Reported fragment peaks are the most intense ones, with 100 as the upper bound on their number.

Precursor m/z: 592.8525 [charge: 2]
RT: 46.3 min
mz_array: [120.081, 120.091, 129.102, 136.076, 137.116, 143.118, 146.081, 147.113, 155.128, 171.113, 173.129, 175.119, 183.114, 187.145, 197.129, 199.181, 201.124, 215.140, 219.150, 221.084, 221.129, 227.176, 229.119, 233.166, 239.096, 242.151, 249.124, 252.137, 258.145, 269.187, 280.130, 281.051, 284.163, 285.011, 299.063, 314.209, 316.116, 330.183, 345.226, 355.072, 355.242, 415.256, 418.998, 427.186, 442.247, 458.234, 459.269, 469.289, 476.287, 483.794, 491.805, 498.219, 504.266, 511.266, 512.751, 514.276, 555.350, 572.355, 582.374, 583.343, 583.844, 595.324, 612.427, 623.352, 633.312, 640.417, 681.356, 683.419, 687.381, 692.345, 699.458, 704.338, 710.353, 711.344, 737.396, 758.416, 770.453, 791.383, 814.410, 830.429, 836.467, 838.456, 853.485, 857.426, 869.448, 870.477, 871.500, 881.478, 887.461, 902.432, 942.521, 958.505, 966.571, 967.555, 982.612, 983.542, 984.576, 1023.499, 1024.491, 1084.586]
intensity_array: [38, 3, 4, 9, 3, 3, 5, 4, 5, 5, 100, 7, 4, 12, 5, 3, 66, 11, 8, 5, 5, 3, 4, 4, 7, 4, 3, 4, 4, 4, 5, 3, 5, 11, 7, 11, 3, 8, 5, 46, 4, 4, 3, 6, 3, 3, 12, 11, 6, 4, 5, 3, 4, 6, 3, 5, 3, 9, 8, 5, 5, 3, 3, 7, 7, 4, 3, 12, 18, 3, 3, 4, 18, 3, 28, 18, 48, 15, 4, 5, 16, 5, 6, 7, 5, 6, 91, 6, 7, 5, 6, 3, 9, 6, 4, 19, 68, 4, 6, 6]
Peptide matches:
1. SLLTSTINSIK(+8) - 0.99
Modifications: a heavy SILAC label on K11; Formula: C45[13C]6H93N11[15N]2O18; Error: +0.1 ppm; Bond coverage: 8 of 10; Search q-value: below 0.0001
Interpreted peaks:
155.128  y1
355.242  y3
469.289  y4
582.374  y5
683.419  y6
770.453  y7
871.500  y8
984.576  y9
201.124  b2
314.209  b3
415.256  b4
137.116  y1-H2O
853.485  y8-H2O
966.571  y9-H2O
967.555  y9-NH3
483.794  y9-H2O++
183.114  b2-H2O
173.129  a2
583.844  p-H2O++
187.145  internal LT-CO
197.129  internal LT-H2O
199.181  internal LL-CO
215.140  internal LT
227.176  internal LL

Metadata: Sample organism: Homo sapiens. Experimental condition: strain: PC-3; material: cells; extract: streptavidin pull-down of APEX-biotinylated proteins; silac mix: light empty-vector APEX control and heavy APEX-G3BP1. Digest: trypsin. For these measurements the instrument was Orbitrap Fusion Lumos and fragmentation was done by HCD.